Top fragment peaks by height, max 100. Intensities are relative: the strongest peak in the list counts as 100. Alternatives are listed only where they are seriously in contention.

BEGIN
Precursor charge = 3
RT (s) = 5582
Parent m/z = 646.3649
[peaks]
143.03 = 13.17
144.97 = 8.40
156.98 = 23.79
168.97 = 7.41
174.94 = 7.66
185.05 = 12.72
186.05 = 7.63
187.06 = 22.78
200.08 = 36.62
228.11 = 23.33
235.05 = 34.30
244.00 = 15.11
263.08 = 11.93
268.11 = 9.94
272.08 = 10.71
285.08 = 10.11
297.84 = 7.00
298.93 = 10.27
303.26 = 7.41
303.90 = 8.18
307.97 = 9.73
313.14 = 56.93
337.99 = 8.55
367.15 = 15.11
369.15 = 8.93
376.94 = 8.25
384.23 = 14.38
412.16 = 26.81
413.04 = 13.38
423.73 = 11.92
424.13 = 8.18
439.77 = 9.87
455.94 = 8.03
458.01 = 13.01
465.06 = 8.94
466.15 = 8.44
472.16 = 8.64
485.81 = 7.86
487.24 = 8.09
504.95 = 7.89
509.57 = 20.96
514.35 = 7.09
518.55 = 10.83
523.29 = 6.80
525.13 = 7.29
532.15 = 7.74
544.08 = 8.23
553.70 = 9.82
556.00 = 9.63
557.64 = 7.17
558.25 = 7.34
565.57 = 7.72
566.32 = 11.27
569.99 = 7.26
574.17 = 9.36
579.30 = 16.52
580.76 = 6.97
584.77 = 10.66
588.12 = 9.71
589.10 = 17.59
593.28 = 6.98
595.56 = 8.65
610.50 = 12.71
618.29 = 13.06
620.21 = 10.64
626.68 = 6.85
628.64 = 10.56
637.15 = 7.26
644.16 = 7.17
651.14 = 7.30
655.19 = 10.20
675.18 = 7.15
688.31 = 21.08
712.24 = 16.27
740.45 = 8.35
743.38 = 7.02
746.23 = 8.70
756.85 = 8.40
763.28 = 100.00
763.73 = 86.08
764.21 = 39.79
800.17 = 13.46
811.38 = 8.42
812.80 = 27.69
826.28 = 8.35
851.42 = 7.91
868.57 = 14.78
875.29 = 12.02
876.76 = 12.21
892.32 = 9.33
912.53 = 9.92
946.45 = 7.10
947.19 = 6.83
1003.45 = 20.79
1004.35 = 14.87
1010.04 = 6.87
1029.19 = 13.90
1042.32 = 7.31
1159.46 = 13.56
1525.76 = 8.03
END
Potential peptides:
* LAQVPGIVGVKEATGNIDR [0.99]
Modified residues: none | Monoisotopic mass: 1936.0742 Da | Matched intensity: 30% | Backbone bonds with an ion: 12 of 18 | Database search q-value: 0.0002 | Organism: Cupriavidus necator | Neutral mass: 1936.073 Da
Fragment annotation: 174.94 = y1, 574.17 = y5, 675.18 = y6, 746.23 = y7, 875.29 = y8, 1003.45 = y9, 1159.46 = y11, 580.76 = y11^2+, 1525.76 = y15, 763.28 = y15^2+, 509.57 = y15^3+, 812.80 = y16^2+, 912.53 = y18^2+, 185.05 = b2, 313.14 = b3, 412.16 = b4, 566.32 = b6, 272.08 = y2-H2O, 285.08 = a3, 384.23 = a4, 1004.35 = y9 isotope

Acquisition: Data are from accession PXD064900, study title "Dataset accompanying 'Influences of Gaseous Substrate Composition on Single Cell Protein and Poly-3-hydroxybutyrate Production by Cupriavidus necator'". Taxon: Cupriavidus necator H16. Cupriavidus necator was grown in bioreactors on different H2:CO2 gas ratios (1:1, 3:1, 8:1) to study single cell protein and PHB production. Cell pellets were sampled on days 0, 1 and 7 for label-free proteomics to compare protein expression across gas ratios and time. The sample: strain: H16 (ATCC 17699); material: cell pellet; medium: defined minimal medium DSM 55 modified. The digesting enzyme was trypsin. Analysis was carried out on Orbitrap Fusion Lumos. Fragment m/z values are accurate only to about 0.5.